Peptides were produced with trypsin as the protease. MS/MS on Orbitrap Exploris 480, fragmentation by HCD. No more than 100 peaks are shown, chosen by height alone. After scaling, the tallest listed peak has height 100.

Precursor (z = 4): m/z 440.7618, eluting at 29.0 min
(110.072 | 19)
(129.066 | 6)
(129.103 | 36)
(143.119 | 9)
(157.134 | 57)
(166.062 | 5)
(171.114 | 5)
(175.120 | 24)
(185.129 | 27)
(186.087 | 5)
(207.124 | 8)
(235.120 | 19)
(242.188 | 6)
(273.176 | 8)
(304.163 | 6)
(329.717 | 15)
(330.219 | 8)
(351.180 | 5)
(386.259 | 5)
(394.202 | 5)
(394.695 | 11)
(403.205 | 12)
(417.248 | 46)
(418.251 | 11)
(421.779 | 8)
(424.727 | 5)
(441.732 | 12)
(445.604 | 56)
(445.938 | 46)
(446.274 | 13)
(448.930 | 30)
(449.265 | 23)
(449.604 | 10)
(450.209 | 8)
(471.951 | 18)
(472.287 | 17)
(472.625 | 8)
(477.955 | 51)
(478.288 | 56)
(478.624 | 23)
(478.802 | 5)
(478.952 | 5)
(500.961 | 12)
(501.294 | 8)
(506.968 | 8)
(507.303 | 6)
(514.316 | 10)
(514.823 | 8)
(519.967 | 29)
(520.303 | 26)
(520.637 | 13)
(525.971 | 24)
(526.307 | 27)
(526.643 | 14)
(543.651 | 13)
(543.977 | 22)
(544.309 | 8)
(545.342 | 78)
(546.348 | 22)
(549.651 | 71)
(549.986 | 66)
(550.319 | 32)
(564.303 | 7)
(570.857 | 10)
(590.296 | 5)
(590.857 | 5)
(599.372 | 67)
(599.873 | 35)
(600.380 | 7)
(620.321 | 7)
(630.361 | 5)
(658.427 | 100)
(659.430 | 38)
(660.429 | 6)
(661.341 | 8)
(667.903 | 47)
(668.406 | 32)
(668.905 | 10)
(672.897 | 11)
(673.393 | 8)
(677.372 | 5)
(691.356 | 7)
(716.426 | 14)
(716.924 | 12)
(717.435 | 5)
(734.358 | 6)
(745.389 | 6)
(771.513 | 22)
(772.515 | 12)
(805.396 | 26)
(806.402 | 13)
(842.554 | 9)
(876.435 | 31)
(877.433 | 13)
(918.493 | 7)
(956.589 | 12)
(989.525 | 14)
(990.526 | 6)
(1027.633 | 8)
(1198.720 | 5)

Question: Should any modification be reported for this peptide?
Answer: None to report.

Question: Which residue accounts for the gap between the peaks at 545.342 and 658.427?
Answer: Gap of 113.085 observed, consistent with residue mass 113.084 for leucine or isoleucine (L/I).

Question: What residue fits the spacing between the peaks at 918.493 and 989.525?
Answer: Difference 71.032, in line with alanine (A) (residue mass 71.037).

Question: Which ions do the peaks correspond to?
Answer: 175.12 [y1 +R], 304.16 [y2 +E], 417.25 [y3 +L], 545.34 [y4 +K], 273.18 [y4++], 658.43 [y5 +L], 329.72 [y5++], 771.51 [y6 +L], 386.26 [y6++], 842.55 [y7 +A], 421.78 [y7++], 956.59 [y8 +N], 478.80 [y8++], 1027.63 [y9 +A], 514.32 [y9++], 570.86 [y10++ +L], 599.37 [y11++ +G], 667.90 [y12++ +H], 445.60 [y12+++], 716.43 [y13++ +P], 477.96 [y13+++], 506.97 [y14+++ +S], 525.97 [y15+++ +G], 549.65 [y16+++ +A], 185.13 [b2 +LA], 620.32 [b7], 918.49 [b10 +LAN], 989.53 [b11 +A], 590.86 [y11-NH3++], 157.13 [a2], 129.07 [int AG], 143.12 [int GL-CO], 171.11 [int GL], 186.09 [int AN], 207.12 [int PH-CO], 235.12 [int PH], 242.19 [int LK], 110.07 [imm. H], 330.22 [y5++ 13C], 418.25 [y3 13C], 445.94 [y12+++ 13C], 446.27 [y12+++ 13C2], 478.29 [y13+++ 13C], 478.62 [y13+++ 13C2], 507.30 [y14+++ 13C], 526.31 [y15+++ 13C], 526.64 [y15+++ 13C2], 546.35 [y4 13C], 549.99 [y16+++ 13C], 550.32 [y16+++ 13C2], 599.87 [y11++ 13C], 600.38 [y11++ 13C2], 659.43 [y5 13C], 660.43 [y5 13C2], 668.41 [y12++ 13C], 668.91 [y12++ 13C2], 716.92 [y13++ 13C], 772.52 [y6 13C], 990.53 [b11 13C]

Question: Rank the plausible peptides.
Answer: LAGSPHGLANALLKLER [99%]